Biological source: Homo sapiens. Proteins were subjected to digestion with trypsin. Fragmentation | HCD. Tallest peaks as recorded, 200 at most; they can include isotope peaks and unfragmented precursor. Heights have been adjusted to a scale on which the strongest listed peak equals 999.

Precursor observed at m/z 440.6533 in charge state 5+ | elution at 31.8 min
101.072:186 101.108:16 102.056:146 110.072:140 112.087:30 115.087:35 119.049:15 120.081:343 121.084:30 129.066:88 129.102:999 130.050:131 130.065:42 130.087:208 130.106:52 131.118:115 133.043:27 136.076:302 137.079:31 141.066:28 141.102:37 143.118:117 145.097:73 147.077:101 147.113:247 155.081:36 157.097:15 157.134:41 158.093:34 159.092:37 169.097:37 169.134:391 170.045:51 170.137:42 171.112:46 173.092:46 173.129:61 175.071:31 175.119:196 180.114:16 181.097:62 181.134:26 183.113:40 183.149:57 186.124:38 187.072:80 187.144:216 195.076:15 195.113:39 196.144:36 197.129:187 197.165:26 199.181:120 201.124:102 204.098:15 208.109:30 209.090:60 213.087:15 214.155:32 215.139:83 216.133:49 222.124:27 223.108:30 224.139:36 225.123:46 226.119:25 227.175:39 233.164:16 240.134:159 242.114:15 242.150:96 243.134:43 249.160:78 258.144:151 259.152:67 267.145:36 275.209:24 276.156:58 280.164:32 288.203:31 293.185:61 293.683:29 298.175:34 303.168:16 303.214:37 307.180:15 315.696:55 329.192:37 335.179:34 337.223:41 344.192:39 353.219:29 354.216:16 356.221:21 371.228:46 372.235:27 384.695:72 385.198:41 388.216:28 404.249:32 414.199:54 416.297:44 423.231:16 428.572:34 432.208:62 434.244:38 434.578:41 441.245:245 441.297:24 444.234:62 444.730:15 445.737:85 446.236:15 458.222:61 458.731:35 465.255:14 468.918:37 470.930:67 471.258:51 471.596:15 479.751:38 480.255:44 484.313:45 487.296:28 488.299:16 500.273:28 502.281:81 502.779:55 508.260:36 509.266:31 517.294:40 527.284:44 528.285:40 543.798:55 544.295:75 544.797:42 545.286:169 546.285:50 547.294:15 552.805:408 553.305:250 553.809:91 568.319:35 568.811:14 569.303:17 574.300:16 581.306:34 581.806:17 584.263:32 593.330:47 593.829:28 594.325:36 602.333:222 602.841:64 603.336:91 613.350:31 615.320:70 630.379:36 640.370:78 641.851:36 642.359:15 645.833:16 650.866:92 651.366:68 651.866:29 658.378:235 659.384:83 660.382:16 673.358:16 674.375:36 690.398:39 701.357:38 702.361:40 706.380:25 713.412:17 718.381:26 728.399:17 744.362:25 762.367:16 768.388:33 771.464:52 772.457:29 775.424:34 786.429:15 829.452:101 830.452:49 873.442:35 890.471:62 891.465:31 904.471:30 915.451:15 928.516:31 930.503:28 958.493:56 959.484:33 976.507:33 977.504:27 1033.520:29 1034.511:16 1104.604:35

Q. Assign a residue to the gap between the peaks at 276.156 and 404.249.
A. The match is lysine (K): gap 128.093, residue mass 128.095.

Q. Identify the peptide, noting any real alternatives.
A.
  SSKELLLQPVTISRNEKEK (confidence 99%)

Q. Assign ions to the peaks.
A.
m/z 129.102: y1-H2O
m/z 552.805: y9++
m/z 553.305: y9++ iso1
m/z 147.113: y1
m/z 658.378: b6
m/z 602.333: y10++
m/z 130.087: y1-NH3
m/z 101.072: imm(Q)
m/z 545.286: b5
m/z 258.144: y2-H2O
m/z 102.056: imm(E)
m/z 147.077: a2
m/z 650.866: y11++
m/z 553.809: y9++ iso2
m/z 445.737: y7++
m/z 659.384: b6 iso1
m/z 502.281: y8++
m/z 640.370: b6-H2O
m/z 544.295: y9-NH3++
m/z 651.366: y11++ iso1
m/z 432.208: b4
m/z 890.471: y7
m/z 276.156: y2
m/z 543.798: y9-H2O++
m/z 502.779: y8++ iso1
m/z 414.199: b4-H2O
m/z 771.464: b7
m/z 546.285: b5 iso1
m/z 593.330: y10-H2O++
m/z 371.228: internal KEL
m/z 484.313: internal KELL
m/z 527.284: b5-H2O
m/z 544.797: y9-NH3++ iso1
m/z 434.578: y11+++ iso1
m/z 517.294: a5
m/z 690.398: b13-NH3++
m/z 434.244: y11+++
m/z 594.325: y10-H2O++ iso2
m/z 267.145: y4++
m/z 630.379: a6
m/z 641.851: y11-H2O++
m/z 873.442: y7-NH3
m/z 1104.604: y9
m/z 298.175: internal PVT
m/z 280.164: internal PVT-H2O
m/z 404.249: y3
m/z 175.071: b2
m/z 112.087: imm(R-NH3)
m/z 353.219: internal KEL-H2O
m/z 651.866: y11++ iso2
m/z 593.829: y10-H2O++ iso1
m/z 706.380: y12-NH3++
m/z 356.221: internal ELL
m/z 101.108: imm(K)
m/z 303.168: b3
m/z 660.382: b6 iso2
m/z 446.236: y7++ iso1
m/z 642.359: y11-H2O++ iso1
m/z 547.294: b5 iso2

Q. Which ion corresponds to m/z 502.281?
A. m/z: 502.281 | Ion: y8++ | Description: the last 8 residues (ISRNEKEK), charge 2+

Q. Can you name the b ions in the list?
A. b2, b3, b4, b5, b6 and b7.